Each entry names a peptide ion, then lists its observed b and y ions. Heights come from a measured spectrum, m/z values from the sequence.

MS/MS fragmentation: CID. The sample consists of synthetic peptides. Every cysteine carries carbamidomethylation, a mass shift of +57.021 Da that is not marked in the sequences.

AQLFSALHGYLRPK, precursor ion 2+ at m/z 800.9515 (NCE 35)
244.166; 6 [y2+] | 313.187; 10 [b3+] | 400.267; 11 [y3+] | 435.751; 3 [y7++] | 460.255; 5 [b4+] | 492.293; 1 [y8++] | 513.351; 15 [y4+] | 527.811; 2 [y9++] | 544.780; 1 [b10++] | 547.287; 3 [b5+]
571.327; 12 [y10++] | 601.322; 6 [b11++] | 618.325; 9 [b6+] | 644.862; 20 [y11++] | 676.414; 16 [y5+] | 679.372; 64 [b12++] | 701.404; 43 [y12++] | 727.899; 8 [b13++] | 731.409; 10 [b7+] | 733.436; 91 [y6+]
765.433; 9 [y13++] | 868.468; 39 [b8+] | 870.494; 100 [y7+] | 925.489; 12 [b9+] | 983.578; 41 [y8+] | 1054.616; 29 [y9+] | 1088.552; 15 [b10+] | 1141.648; 42 [y10+] | 1201.636; 15 [b11+] | 1288.716; 17 [y11+]
1357.738; 25 [b12+] | 1401.800; 10 [y12+]

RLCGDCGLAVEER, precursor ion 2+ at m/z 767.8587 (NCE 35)
270.192; 2 [b2+] | 304.162; 33 [y2+] | 381.655; 2 [b6++] | 430.223; 3 [b3+] | 433.204; 2 [y3+] | 466.707; 2 [b8++] | 467.227; 1 [y8++] | 487.245; 3 [b4+] | 502.226; 2 [b9++] | 532.273; 4 [y4+]
551.760; 1 [b10++] | 553.251; 2 [y10++] | 602.271; 96 [b5+] | 603.310; 28 [y5+] | 616.282; 1 [b11++] | 633.266; 1 [y11++] | 680.803; 2 [b12++] | 689.808; 1 [y12++] | 716.394; 2 [y6+] | 773.415; 2 [y7+]
819.324; 5 [b7+] | 932.408; 12 [b8+] | 933.446; 100 [y8+] | 1003.445; 19 [b9+] | 1048.473; 3 [y9+] | 1102.513; 16 [b10+] | 1105.494; 4 [y10+] | 1231.556; 57 [b11+] | 1265.525; 5 [y11+] | 1360.598; 19 [b12+]
1378.609; 9 [y12+]

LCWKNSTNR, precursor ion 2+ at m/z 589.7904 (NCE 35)
175.119; 2 [y1+] | 274.122; 30 [b2+] | 289.162; 3 [y2+] | 351.673; 2 [b5++] | 360.193; 2 [y6++] | 390.210; 7 [y3+] | 445.713; 2 [b7++] | 453.233; 40 [y7++] | 460.201; 12 [b3+] | 477.242; 27 [y4+]
533.248; 86 [y8++] | 702.339; 12 [b5+] | 719.379; 58 [y6+] | 789.371; 3 [b6+] | 890.419; 2 [b7+] | 905.459; 100 [y7+] | 1004.462; 3 [b8+] | 1065.489; 2 [y8+]

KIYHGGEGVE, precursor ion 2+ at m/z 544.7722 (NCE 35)
242.186; 2 [b2+] | 247.129; 3 [y2+] | 393.201; 1 [b7++] | 405.250; 6 [b3+] | 421.711; 6 [b8++] | 433.193; 1 [y4+] | 471.246; 100 [b9++] | 480.725; 1 [y9++] | 490.214; 5 [y5+] | 599.330; 5 [b5+]
656.352; 2 [b6+] | 684.295; 9 [y7+] | 785.394; 8 [b7+] | 842.416; 6 [b8+] | 847.358; 9 [y8+] | 941.484; 15 [b9+] | 960.442; 5 [y9+]

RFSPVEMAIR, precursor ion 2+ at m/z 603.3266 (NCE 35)
175.119; 12 [y1+] | 288.203; 4 [y2+] | 304.177; 4 [b2+] | 310.165; 2 [y5++] | 358.690; 41 [b6++] | 359.240; 5 [y3+] | 391.209; 6 [b3+] | 408.226; 5 [y7++] | 424.210; 7 [b7++] | 451.742; 3 [y8++]
459.729; 9 [b8++] | 488.262; 2 [b4+] | 490.281; 96 [y4+] | 516.271; 4 [b9++] | 525.276; 2 [y9++] | 587.330; 16 [b5+] | 619.323; 8 [y5+] | 716.373; 100 [b6+] | 718.392; 5 [y6+] | 815.444; 29 [y7+]
847.413; 18 [b7+] | 902.476; 44 [y8+] | 918.450; 50 [b8+] | 1031.534; 56 [b9+] | 1049.545; 56 [y9+]

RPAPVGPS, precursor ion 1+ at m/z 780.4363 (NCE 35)
254.161; 88 [b2+] | 260.124; 15 [y3+] | 325.198; 32 [b3+] | 359.193; 3 [y4+] | 422.251; 12 [b4+] | 456.245; 100 [y5+] | 521.319; 25 [b5+] | 527.282; 57 [y6+] | 578.341; 40 [b6+] | 624.335; 65 [y7+]
675.394; 68 [b7+]

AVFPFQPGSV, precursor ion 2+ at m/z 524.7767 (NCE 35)
171.113; 3 [b2+] | 205.118; 3 [y2+] | 318.181; 19 [b3+] | 359.193; 97 [y4+] | 415.234; 4 [b4+] | 487.251; 26 [y5+] | 562.302; 20 [b5+] | 634.320; 2 [y6+] | 690.361; 100 [b6+] | 731.372; 38 [y7+]
787.414; 2 [b7+] | 844.435; 3 [b8+] | 878.441; 4 [y8+] | 931.467; 7 [b9+]

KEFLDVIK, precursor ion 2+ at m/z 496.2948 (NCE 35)
147.113; 5 [y1+] | 260.197; 7 [y2+] | 359.265; 1 [y3+] | 366.700; 2 [b6++] | 367.726; 1 [y6++] | 423.242; 10 [b7++] | 432.247; 21 [y7++] | 474.292; 7 [y4+] | 587.376; 1 [y5+] | 633.324; 100 [b5+]
732.393; 8 [b6+] | 734.445; 1 [y6+] | 845.477; 9 [b7+] | 863.487; 5 [y7+]

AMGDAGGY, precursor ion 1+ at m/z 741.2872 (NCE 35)
239.103; 6 [y2+] | 260.106; 2 [b3+] | 296.124; 10 [y3+] | 367.161; 23 [y4+] | 375.133; 20 [b4+] | 446.170; 65 [b5+] | 482.188; 10 [y5+] | 503.192; 62 [b6+] | 539.210; 79 [y6+] | 560.213; 100 [b7+]
670.250; 7 [y7+]